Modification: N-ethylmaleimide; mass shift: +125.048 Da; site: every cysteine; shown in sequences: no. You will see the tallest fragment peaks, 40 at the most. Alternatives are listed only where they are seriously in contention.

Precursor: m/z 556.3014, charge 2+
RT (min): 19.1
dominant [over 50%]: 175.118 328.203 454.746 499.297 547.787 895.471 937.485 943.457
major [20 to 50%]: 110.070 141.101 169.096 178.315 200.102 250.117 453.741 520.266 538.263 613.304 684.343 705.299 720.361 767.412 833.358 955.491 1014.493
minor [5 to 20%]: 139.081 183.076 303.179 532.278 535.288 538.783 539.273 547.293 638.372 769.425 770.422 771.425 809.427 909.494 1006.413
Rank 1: AQQERPVQR [99%]
PTMs: none
Precursor error: -1.0 ppm
Bonds covered: 5 of 8
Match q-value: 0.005
Order not shown by the fragments: A1-Q2, Q3-E4, P6-V7
Peak annotations:
175.118	y1
303.179	y2
499.297	y4
328.203	y5++
200.102	b2
613.304	b5
809.427	b7
937.485	b8
638.372	y5-NH3
767.412	y6-NH3
895.471	y7-NH3
183.076	b2-NH3
909.494	a8
547.293	parent-H2O++
547.787	parent-NH3++

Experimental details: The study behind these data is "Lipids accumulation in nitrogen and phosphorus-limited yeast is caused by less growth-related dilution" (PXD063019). Species in the dataset: Yarrowia lipolytica and Rhodotorula toruloides. Recorded for this sample: strain: IFO0880; material: cells; method: label-free data-dependent acquisition, Orbitrap Fusion Lumos. The proteins were cleaved with trypsin. Spectra were acquired by HCD fragmentation.